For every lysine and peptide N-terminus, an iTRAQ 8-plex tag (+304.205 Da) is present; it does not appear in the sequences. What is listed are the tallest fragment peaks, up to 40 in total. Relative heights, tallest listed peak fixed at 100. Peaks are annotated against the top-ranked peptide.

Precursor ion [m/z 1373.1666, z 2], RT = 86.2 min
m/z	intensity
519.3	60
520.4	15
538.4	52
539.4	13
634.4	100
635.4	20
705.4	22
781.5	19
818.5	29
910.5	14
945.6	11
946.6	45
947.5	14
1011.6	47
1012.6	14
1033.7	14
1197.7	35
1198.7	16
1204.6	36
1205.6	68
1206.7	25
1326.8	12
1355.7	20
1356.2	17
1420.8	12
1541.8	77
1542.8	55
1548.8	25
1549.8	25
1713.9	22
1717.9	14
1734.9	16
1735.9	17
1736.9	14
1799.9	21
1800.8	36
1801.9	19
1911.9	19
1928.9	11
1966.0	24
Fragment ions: b2 519.3, y2 538.4, y2 iso1 539.4, b3 634.4, b4 705.4, y4 781.5, b5 818.5, y5 910.5, b6 946.6, b6 iso1 947.5, y6 1011.6, y6 iso1 1012.6, b7 1033.7, y8 1197.7, y8 iso1 1198.7, b9 1204.6, y9 1326.8, y11 1541.8, y11 iso1 1542.8, b12 1548.8, b12 iso1 1549.8, b14-17 1717.9, b14 1734.9, b14 iso1 1735.9, y14 1799.9
Potential peptides:
#1 VDN(+0.98)ALQSGNSQESVTEQDSK | possible
#2 VDNALQSGN(+0.98)SQESVTEQDSK | unlikely

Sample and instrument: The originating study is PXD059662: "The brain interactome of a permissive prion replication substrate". In terms of species, the sample is from Mus musculus. Experimental condition: material: brain; treatment: in vivo formaldehyde crosslinking (transcardiac perfusion); extract: anti-PrP immunoprecipitation eluate (HuM-D18 Fab), tryptic peptides. Peptides were generated by digestion with trypsin. MS/MS on Orbitrap Fusion, fragmentation by CID. Fragment masses are of low resolution, good to about 0.5 m/z.